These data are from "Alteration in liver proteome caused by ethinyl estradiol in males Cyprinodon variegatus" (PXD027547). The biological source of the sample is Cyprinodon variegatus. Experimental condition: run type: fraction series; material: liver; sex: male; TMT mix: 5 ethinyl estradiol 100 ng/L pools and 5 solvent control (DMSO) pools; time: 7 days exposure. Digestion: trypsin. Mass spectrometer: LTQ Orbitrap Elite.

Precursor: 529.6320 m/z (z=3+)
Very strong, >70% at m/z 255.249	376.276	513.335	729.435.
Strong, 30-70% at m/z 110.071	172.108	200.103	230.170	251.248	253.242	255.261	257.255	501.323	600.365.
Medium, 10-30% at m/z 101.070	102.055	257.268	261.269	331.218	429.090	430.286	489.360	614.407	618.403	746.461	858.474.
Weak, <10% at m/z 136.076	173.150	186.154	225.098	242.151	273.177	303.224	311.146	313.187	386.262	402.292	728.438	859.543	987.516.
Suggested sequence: [TMT6plex]-TVALDEESHK[TMT6plex]
Confidence in the match: 99%
Elemental formula: C63[13C]8H117N15[15N]2O23
Precursor error: +1.5 ppm
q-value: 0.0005
Order not shown by the fragments: none
Ions assigned:
| m/z | ion |
|---|---|
| 376.276 | y1 |
| 513.335 | y2 |
| 600.365 | y3 |
| 331.218 | b1 |
| 430.286 | b2 |
| 501.323 | b3 |
| 614.407 | b4 |
| 729.435 | b5 |
| 858.474 | b6 |
| 987.516 | b7 |
| 303.224 | a1 |
| 402.292 | a2 |
| 225.098 | int. SH |
| 102.055 | imm(E) |
| 110.071 | imm(H) |
| 230.170 | tag ion |